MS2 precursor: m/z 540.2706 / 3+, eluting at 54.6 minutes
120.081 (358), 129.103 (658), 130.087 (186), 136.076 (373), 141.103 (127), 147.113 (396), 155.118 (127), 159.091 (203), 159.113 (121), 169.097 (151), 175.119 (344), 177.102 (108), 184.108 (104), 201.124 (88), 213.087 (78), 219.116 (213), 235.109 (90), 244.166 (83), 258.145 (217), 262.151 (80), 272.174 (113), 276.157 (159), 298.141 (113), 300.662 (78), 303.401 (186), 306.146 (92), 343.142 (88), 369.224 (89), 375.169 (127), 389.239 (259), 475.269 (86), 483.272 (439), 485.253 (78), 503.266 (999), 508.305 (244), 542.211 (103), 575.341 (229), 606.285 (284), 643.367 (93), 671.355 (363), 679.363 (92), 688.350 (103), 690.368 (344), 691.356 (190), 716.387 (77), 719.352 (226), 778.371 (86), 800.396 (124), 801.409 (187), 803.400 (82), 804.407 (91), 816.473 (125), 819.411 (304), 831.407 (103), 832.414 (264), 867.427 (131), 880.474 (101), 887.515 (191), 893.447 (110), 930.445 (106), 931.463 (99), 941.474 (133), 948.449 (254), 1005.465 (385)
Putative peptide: KC(+71.04)SLPAEEDSVLEK (medium, 70%)
Matched peaks:
129.103 → y1-H2O+
130.087 → y1-NH3+
147.113 → y1+
258.145 → y2-H2O+
276.157 → y2+
298.141 → internal PAE
300.662 → b5++
375.169 → internal C(+71.04)SL
389.239 → y3+
475.269 → a4+
485.253 → b4-H2O+
503.266 → b4+
542.211 → internal PAEED
575.341 → y5+
671.355 → b6+
690.368 → y6+
800.396 → b7+
801.409 → y7-H2O+
819.411 → y7+
930.445 → y8-H2O+
948.449 → y8+

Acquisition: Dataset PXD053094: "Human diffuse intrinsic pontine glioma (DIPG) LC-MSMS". The sample comes from Homo sapiens. Conditions of this sample: material: anti-Flag immunoprecipitate from whole-cell lysate; extract: Flag affinity pull-down, SDS-PAGE gel bands. Digested with trypsin. Which instrument and fragmentation? Q Exactive HF and HCD.